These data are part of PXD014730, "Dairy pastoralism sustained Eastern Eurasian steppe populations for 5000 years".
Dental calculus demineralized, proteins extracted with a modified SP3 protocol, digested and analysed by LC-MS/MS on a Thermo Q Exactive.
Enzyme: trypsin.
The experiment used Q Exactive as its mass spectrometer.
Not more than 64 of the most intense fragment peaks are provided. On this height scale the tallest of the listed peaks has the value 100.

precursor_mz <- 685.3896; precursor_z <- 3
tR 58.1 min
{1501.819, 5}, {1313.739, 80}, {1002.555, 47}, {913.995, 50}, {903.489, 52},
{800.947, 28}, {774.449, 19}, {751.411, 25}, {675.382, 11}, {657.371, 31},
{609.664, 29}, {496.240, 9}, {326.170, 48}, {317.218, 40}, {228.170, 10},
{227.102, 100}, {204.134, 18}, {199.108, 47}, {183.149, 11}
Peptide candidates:
- KVPQ(deam)VSTPTLVEVSRN(deam)LGK | 0.95
Modified residues: deamidation on Q4 and deamidation on N16
Monoisotopic mass: 2053.1419 Da
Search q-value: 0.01
Stretches of unproven order: K1-V2, P3-Q4, S6-T7, P8-L10, S14-N16, G18-K19
Assignments: y2+ = 204.134, y3+ = 317.218, y6+ = 675.382, y7+ = 774.449, y8+ = 903.489, y9+ = 1002.555, y12+ = 1313.739, y12++ = 657.371, y14+ = 1501.819, y14++ = 751.411, y15++ = 800.947, y17++ = 913.995, y17+++ = 609.664, b2+ = 228.170, internal-TP = 199.108, internal-PQ(deam) = 227.102, internal-VPQ(deam) = 326.170